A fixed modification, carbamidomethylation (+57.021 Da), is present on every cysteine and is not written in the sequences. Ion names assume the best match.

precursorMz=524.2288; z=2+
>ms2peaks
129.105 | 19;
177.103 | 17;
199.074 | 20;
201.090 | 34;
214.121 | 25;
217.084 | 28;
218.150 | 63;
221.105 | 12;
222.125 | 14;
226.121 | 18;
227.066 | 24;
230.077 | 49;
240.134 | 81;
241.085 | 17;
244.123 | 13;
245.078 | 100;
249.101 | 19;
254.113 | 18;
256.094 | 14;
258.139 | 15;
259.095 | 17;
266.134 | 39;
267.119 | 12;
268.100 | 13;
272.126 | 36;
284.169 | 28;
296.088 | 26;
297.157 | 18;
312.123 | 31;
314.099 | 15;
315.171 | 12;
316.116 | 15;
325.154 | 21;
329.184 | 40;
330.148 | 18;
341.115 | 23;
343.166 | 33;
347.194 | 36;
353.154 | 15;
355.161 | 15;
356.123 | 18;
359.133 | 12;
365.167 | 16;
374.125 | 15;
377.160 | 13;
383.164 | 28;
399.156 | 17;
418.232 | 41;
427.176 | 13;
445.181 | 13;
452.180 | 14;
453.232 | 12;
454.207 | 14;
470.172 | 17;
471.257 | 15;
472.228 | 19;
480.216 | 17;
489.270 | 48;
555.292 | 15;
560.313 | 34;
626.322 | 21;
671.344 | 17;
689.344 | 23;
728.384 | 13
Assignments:
218.15: y2
347.19: y3
418.23: y4
489.27: y5
560.31: y6
689.34: y7
230.08: b3
329.18: y3-H2O
471.26: y5-H2O
671.34: y7-H2O
341.12: b4-H2O
214.12: AAA internal
254.11: EAA-H2O internal
272.13: EAA internal
343.17: EAAA internal
Call: GGDEEAAAEKA
Conf.: 99%
PTMs: none; Chemical formula: C41H66N12O20; Calculated monoisotopic mass: 1046.4516 Da; Mass error: -8.2 ppm; Protein's organism: Sparus aurata; Order not shown by the fragments: G1-D3, K10-A11

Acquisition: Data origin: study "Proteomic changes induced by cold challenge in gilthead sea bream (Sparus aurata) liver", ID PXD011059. The biological material was derived from Sparus aurata. The sample: material: liver (pool of three fish); time: t1 (end of 4-week cooling to 11 °C); medium: experimental feed formulation; setting: recirculating aquaculture system tanks; extract: urea/thiourea/CHAPS protein extract, filter-aided tryptic digest. Peptides were generated by digestion with trypsin. MS/MS acquired on Q-Tof Ultima.